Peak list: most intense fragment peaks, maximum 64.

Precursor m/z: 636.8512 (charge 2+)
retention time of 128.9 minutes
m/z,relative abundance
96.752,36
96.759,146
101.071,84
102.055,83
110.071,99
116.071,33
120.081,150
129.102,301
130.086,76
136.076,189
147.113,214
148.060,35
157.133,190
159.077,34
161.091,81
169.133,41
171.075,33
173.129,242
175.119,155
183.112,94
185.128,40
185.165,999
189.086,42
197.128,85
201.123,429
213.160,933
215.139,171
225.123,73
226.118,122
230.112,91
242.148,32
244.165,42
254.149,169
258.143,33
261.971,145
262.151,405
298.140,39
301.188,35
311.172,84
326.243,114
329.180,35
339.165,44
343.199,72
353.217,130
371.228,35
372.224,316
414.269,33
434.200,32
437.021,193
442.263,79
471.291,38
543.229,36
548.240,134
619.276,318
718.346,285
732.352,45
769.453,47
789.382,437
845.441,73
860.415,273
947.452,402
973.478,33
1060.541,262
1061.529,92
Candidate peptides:
1) IVLSAAVANGDSR [0.99]
Molecular formula: C53H93N17O19
Backbone bonds with an ion: 10 of 12
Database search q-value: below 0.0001
Source protein: ERAP1-like C-terminal domain-containing protein (TRIADDRAFT_55462, B3RUY9)
Position in protein: 116-128
Interpreted peaks:
| m/z | ion |
|---|---|
| 185.165 | a2 |
| 213.160 | b2 |
| 789.382 | y8 |
| 201.123 | internal LS |
| 262.151 | y2 |
| 947.452 | y10 |
| 619.276 | y6 |
| 718.346 | y7 |
| 860.415 | y9 |
| 1060.541 | y11 |
| 173.129 | internal LS-CO |
| 175.119 | y1 |
| 548.240 | y5 |
| 326.243 | b3 |
| 183.112 | internal LS-H2O |
| 230.112 | internal SAA |
| 343.199 | internal LSAA |
| 371.228 | internal VLSA |
| 329.180 | internal SAAV |
| 159.077 | internal SA |
| 242.148 | internal AAV |
| 434.200 | y4 |

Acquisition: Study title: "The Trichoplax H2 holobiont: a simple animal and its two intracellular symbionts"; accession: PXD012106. Sample: Trichoplax sp. H2. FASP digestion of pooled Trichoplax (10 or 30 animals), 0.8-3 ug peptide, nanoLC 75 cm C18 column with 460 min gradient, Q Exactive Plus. Sample conditions: material: whole animals. Protein digestion was performed with trypsin. Fragmented using HCD.